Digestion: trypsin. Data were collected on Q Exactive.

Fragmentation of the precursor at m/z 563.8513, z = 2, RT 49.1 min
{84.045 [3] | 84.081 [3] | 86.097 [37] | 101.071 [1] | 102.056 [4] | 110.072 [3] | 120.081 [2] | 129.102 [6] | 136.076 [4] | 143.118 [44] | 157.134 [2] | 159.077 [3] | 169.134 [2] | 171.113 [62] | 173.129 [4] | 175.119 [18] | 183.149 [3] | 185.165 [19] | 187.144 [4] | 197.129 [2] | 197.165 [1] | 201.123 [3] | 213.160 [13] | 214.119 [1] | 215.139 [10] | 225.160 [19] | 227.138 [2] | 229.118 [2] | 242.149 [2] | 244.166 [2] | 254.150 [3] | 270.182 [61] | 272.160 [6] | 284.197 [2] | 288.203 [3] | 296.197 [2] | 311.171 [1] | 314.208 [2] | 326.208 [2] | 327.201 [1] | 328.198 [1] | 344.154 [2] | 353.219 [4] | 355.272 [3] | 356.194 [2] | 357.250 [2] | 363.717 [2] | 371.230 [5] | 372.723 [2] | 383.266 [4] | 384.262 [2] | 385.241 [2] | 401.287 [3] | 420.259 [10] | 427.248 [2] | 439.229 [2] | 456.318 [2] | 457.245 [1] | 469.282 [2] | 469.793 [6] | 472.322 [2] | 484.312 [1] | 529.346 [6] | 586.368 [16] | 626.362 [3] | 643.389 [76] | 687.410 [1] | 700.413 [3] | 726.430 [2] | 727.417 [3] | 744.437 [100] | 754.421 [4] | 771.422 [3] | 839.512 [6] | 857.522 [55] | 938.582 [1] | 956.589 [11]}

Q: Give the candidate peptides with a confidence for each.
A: GIVLTGGGALLR (0.99)

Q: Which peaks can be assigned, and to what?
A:
| m/z | ion |
|---|---|
| 86.097 | imm. L/I |
| 143.118 | a2+ |
| 159.077 | internal-TG |
| 171.113 | b2+ |
| 175.119 | y1+ |
| 185.165 | internal-IV-CO |
| 187.144 | internal-LT-CO |
| 197.129 | internal-LT-H2O |
| 213.160 | internal-IV |
| 215.139 | internal-LT |
| 242.149 | internal-GAL |
| 254.150 | internal-LTG-H2O |
| 270.182 | b3+ |
| 272.160 | internal-LTG |
| 288.203 | y2+ |
| 296.197 | internal-VLT-H2O |
| 314.208 | internal-VLT |
| 355.272 | a4+ |
| 363.717 | y8-H2O++ |
| 371.230 | internal-VLTG |
| 372.723 | y8++ |
| 383.266 | b4+ |
| 384.262 | y3-NH3+ |
| 401.287 | y3+ |
| 420.259 | y9-H2O++ |
| 456.318 | a5+ |
| 469.793 | y10-H2O++ |
| 472.322 | y4+ |
| 484.312 | b5+ |
| 529.346 | y5+ |
| 586.368 | y6+ |
| 626.362 | y7-NH3+ |
| 643.389 | y7+ |
| 726.430 | y8-H2O+ |
| 727.417 | y8-NH3+ |
| 744.437 | y8+ |
| 857.522 | y9+ |
| 938.582 | y10-H2O+ |
| 956.589 | y10+ |

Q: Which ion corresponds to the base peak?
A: The peak at m/z 744.437 comes from y8+, that is, the last 8 residues (TGGGALLR), charge 1+.

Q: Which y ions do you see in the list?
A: y1, y2, y3, y4, y5, y6, y7, y8, y9 and y10.